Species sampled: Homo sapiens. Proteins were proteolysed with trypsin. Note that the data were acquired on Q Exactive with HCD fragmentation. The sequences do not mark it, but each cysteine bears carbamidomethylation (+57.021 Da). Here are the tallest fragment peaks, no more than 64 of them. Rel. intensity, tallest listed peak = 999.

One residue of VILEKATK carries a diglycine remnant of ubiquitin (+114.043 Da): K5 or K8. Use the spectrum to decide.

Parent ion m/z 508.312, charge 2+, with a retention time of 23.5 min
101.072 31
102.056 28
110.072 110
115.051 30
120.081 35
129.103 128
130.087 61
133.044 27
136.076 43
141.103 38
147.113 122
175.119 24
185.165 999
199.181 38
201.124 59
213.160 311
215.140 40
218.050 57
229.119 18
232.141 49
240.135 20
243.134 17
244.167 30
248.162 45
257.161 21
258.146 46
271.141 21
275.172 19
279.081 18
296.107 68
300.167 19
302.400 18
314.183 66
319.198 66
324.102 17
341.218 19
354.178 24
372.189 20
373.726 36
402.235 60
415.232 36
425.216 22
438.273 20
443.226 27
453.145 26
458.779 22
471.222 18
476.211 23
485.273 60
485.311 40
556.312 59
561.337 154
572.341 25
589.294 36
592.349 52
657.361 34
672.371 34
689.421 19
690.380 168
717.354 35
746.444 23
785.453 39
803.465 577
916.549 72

VILEK[GG]ATK, with K5 as the site. A fit to y1 at 147.113 and y2 at 248.162 is obtained with K5 and not with K8.

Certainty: almost certain, 99%
Peak labels:
m/z 185.165: a2
m/z 803.465: y6
m/z 213.160: b2
m/z 690.380: y5
m/z 561.337: y4
m/z 129.103: y1-H2O
m/z 147.113: y1
m/z 916.549: y7
m/z 319.198: y3
m/z 314.183: K[GG]A internal
m/z 130.087: y1-NH3
m/z 402.235: y6^2
m/z 485.273: LEK[GG] internal
m/z 556.312: LEK[GG]A internal
m/z 248.162: y2
m/z 215.140: LE-CO internal
m/z 785.453: y6-H2O
m/z 415.232: K[GG]AT internal
m/z 672.371: y5-H2O
m/z 102.056: imm E
m/z 443.226: EK[GG]A internal
m/z 354.178: EK[GG]-H2O internal
m/z 458.779: y7^2
m/z 425.216: EK[GG]A-H2O internal
m/z 372.189: EK[GG] internal
m/z 243.134: LE internal